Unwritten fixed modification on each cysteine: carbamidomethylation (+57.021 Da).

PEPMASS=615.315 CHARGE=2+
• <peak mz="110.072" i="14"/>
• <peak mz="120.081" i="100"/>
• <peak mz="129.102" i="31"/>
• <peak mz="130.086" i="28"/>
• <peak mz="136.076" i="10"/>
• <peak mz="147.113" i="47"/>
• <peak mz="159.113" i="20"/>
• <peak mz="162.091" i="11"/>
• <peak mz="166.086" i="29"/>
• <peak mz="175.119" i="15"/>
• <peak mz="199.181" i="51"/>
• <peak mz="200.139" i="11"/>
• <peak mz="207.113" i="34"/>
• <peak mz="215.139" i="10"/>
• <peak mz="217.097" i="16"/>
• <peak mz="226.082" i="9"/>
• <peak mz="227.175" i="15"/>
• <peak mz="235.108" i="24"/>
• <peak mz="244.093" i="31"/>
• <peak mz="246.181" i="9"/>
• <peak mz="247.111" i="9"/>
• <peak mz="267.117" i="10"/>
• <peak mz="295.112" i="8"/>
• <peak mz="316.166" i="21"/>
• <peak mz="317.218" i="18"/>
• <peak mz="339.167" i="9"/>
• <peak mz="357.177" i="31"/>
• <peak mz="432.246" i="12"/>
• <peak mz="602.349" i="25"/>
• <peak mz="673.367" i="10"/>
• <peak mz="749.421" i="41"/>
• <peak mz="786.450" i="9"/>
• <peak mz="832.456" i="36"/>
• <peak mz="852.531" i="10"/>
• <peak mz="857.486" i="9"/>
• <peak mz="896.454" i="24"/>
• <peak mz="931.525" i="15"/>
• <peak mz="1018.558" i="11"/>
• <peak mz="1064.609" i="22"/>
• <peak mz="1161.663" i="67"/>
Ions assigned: y_1 = 147.113; y_2 = 246.181; y_3 = 317.218; y_4 = 432.246; y_6 = 602.349; y_7 = 749.421; y_8 = 896.454; b_2 = 235.108; y_1-H2O = 129.102; y_1-NH3 = 130.086; y_8-CH4SO = 832.456; y_9-CH4SO = 931.525; y_10-CH4SO = 1018.558; b_2-H2O = 217.097; b_3-H2O = 316.166; a_2 = 207.113; internal VM[Oxidation] = 247.111; internal M[Oxidation]F-CO = 267.117; internal M[Oxidation]F = 295.112; internal GLDA = 357.177; Imm-F = 120.081
Putative peptide: FSVM[Oxidation]FGLDAVK (confident)
Molecular formula: C57H88N12O16S | Bonds covered: 8 of 10 | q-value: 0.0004

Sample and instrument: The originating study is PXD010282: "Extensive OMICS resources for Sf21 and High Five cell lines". Species listed for the study: Spodoptera frugiperda and Trichoplusia ni. Sample conditions: strain: Sf21; material: cells; extract: tryptic peptides, high pH reversed-phase prefractionated; method: MaxQuant Andromeda peak list, HCD FTMS. Proteins were subjected to digestion with trypsin. Fragment m/z values are singly charged equivalents where a charge could be assigned, and as recorded otherwise.